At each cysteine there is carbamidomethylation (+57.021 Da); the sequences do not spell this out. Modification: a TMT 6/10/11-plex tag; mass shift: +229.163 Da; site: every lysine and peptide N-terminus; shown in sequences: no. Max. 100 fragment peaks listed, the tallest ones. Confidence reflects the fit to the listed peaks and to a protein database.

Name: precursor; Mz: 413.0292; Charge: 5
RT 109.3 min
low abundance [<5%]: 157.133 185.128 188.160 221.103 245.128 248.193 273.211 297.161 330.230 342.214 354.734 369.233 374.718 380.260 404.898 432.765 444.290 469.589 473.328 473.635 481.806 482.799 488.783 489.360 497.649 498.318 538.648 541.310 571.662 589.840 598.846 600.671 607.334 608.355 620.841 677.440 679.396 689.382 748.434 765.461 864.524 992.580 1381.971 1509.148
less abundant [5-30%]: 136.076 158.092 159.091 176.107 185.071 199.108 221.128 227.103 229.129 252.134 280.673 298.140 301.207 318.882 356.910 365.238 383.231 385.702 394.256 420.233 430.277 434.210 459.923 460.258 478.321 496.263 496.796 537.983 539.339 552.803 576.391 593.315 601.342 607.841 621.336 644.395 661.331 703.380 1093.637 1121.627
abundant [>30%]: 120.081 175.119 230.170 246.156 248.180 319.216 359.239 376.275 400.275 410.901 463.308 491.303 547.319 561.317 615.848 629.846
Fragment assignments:
* 175.12 = y1
* 246.16 = y2
* 359.24 = y3
* 430.28 = y4
* 765.46 = b4
* 383.23 = b4++
* 864.52 = b5
* 432.77 = b5++
* 992.58 = b6
* 496.80 = b6++
* 1121.63 = b7
* 561.32 = b7++
* 629.85 = b8++
* 420.23 = b8+++
* 703.38 = b9++
* 158.09 = y1-NH3
* 229.13 = y2-NH3
* 342.21 = y3-NH3
* 541.31 = y5-H2O
* 748.43 = b4-NH3
* 374.72 = b4-NH3++
* 552.80 = b7-NH3++
* 620.84 = b8-H2O++
* 621.34 = b8-NH3++
* 1093.64 = a7
* 298.14 = PEA internal
* 120.08 = imm(F)
* 230.17 = whole tag
Best match: LRHEVQEHFPEALAR (confidence 0.99)
Chemical formula: C89[13C]4H146N27[15N]O25
Monoisotopic mass: 2060.1118 Da
Precursor error: -1.1 ppm
Explained intensity: 45%
Bonds covered: 10 of 14
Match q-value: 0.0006
Species: Homo sapiens
Precursor neutral mass: 2060.110 Da
Residues the ladder does not order: L1-E4, P10-E11

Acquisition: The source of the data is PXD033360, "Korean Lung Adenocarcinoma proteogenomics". The sample is from Homo sapiens. Conditions of this sample: material: lung tissue; clinical group: never-smoker lung adenocarcinoma without EGFR or ALK alteration; extract: tryptic peptides, high-pH reversed-phase fraction, global proteome; fraction: 10. Digestion: trypsin. MS instrument: Q Exactive | fragmentation: HCD.